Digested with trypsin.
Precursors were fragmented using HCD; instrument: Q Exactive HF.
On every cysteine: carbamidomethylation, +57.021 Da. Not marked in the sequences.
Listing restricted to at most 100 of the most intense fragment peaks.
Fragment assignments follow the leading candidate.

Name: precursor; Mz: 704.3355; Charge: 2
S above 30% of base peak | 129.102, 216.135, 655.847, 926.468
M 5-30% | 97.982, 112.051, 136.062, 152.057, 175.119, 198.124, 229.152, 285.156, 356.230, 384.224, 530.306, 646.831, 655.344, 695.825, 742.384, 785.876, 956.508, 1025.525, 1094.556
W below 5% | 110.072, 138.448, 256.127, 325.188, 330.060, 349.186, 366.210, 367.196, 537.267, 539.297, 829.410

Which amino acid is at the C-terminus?
That is arginine (R).

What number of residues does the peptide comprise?
The peptide is 12 residues long.

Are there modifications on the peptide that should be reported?
Affirmative: phosphorylation on S3.

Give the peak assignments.
175.119 [y1 +R] | 530.306 [y4 +QVQ] | 742.384 [y6 +PD] | 829.410 [y7 +S] | 926.468 [y8 +P] | 1025.525 [y9 +V] | 216.135 [b2 +SK] | 1094.556 [y10-H3PO4] | 198.124 [b2-H2O] | 285.156 [b3-H3PO4] | 384.224 [b4-H3PO4] | 655.344 [prec-H3PO4(2+)] | 695.825 [prec-NH3(2+)]

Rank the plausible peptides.
SKS[Phospho]VPSPDQVQR (95%)